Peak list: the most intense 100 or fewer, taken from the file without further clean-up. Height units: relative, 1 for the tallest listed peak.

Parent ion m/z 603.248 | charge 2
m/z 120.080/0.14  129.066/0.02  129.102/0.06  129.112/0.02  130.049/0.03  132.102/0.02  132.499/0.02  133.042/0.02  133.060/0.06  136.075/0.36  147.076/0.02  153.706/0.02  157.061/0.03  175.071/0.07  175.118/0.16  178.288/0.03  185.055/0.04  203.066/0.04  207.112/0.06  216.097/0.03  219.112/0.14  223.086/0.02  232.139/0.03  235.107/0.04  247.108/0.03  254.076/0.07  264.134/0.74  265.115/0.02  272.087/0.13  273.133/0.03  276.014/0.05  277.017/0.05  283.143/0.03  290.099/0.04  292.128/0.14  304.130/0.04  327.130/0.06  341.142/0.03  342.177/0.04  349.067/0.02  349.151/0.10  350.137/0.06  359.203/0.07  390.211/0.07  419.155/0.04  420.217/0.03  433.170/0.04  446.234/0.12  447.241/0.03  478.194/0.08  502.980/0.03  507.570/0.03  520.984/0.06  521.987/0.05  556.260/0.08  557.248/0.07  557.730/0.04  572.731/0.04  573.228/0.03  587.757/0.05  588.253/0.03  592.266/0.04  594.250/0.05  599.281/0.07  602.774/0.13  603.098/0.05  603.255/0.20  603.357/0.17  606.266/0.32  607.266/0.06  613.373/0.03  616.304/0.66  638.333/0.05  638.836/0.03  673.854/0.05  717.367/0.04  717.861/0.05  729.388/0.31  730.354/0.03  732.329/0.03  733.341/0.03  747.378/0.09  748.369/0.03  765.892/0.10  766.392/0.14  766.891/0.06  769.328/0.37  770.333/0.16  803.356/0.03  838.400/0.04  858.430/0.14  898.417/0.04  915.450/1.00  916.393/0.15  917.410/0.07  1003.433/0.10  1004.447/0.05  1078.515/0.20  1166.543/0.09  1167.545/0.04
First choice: DSSFYC[+57.0215]SPSR - high
PTMs: carbamidomethylation on C6
Molecular formula: C50H72N14O19S
Explained intensity: 26%
Bond coverage: 7 of 9
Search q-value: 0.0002
Observed mass: 1204.481 Da
Stretches of unproven order: D1-S2, P8-S9
Annotated peaks:
m/z 120.080: imm. F
m/z 129.112: imm. R
m/z 133.042: imm. C(cam)
m/z 136.075: imm. Y
m/z 175.071: a2
m/z 175.118: y1
m/z 185.055: b2-18
m/z 203.066: b2
m/z 272.087: b3-18
m/z 290.099: b3
m/z 342.177: y3-17
m/z 359.203: y3
m/z 419.155: b4-18
m/z 446.234: y4
m/z 447.241: y4+i
m/z 606.266: y5
m/z 607.266: y5+i
m/z 769.328: y6
m/z 770.333: y6+i
m/z 916.393: y7
m/z 1003.433: y8

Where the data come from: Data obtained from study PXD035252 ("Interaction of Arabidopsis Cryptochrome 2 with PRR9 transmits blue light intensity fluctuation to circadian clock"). Organism of origin: Arabidopsis thaliana. The study asks how blue light intensity reaches the Arabidopsis circadian clock, showing that CRY2 binds the clock protein PRR9 and limits its phosphorylation. Immunoprecipitation-mass spectrometry of PRR9-GFP from blue-light-exposed transgenic seedlings, in biological replicates, was used to map in vivo PRR9 phosphorylation sites. Two-week-old PRR9:PRR9-GFP seedlings, 5 h blue light; GFP-Trap immunoprecipitation, on-bead trypsin digestion; 20 cm EASY-Spray C18 nanoLC, 75 min gradient; Orbitrap Fusion Lumos DDA with HCD; Proteome Discoverer 2.4 with phosphorylation as variable modification. Experimental condition: genotype: PRR9:PRR9-GFP transgenic; material: seedlings; treatment: blue light 40 µmol m-2 s-1; time: 5 h blue light from ZT0 (ZT5); medium: MS medium with 3% sucrose; extract: GFP-Trap immunoprecipitation of PRR9-GFP, on-bead trypsin digest. The protease here was trypsin. Instrument = Orbitrap Fusion Lumos; fragmentation = HCD.